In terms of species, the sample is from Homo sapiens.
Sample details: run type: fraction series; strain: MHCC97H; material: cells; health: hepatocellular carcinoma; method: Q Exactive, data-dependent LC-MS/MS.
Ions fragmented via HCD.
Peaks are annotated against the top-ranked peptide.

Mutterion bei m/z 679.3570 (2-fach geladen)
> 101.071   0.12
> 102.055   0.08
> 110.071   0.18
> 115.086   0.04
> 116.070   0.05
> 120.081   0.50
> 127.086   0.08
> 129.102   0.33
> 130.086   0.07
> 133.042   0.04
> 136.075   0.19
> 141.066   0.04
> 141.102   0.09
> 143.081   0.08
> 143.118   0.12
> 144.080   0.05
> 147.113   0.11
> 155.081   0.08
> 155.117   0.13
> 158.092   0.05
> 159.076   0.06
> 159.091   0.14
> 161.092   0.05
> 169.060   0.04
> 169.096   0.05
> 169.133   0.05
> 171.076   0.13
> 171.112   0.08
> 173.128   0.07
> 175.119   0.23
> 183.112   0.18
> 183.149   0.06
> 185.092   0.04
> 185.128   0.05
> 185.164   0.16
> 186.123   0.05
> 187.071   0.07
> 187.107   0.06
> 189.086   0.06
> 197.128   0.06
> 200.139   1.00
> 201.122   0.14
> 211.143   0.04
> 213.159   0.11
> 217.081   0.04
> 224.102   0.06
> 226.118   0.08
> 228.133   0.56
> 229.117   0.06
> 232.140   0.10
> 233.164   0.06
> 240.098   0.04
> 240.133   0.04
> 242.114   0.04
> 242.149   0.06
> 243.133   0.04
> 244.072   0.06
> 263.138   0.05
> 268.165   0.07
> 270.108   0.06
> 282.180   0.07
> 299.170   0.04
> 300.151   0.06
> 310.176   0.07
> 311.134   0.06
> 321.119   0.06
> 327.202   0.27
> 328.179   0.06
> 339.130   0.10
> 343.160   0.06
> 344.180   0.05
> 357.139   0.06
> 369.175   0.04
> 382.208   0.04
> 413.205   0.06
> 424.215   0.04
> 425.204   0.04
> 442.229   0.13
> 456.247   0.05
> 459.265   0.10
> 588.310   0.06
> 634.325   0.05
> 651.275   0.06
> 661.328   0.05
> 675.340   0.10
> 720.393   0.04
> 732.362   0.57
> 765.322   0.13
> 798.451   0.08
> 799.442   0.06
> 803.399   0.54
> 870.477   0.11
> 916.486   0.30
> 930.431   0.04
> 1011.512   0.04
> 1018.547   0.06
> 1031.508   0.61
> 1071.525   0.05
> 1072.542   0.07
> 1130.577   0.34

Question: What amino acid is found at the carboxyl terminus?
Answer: Arginine (R)

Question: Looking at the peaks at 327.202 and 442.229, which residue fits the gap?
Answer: A gap of 115.027 fits aspartate (D), residue mass 115.027.

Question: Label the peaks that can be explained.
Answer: 175.12 = y1; 232.14 = y2; 459.27 = y4; 588.31 = y5; 675.34 = y6; 732.36 = y7; 803.40 = y8; 916.49 = y9; 1031.51 = y10; 1130.58 = y11; 228.13 = b2; 327.20 = b3; 442.23 = b4; 158.09 = y1-NH3; 310.18 = b3-NH3; 424.22 = b4-H2O; 425.20 = b4-NH3; 200.14 = a2; 143.12 = int(IG-CO); 171.11 = int(IG); 185.13 = int(LA); 185.16 = int(LV-CO); 189.09 = int(SE-CO); 201.12 = int(DL-CO); 213.16 = int(LV); 217.08 = int(SE); 229.12 = int(DL); 242.15 = int(LAG); 102.06 = imm E

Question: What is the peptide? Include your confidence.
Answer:
#1 NLVDLAGSENIGR: confident, 99%

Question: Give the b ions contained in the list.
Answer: b2, b3 and b4.

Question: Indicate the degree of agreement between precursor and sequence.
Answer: Taking 679.3571 as the calculated m/z, the error equals -0.2 ppm.

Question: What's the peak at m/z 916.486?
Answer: At m/z 916.486 the ion is y9, which denotes the last 9 residues (LAGSENIGR), charge 1+.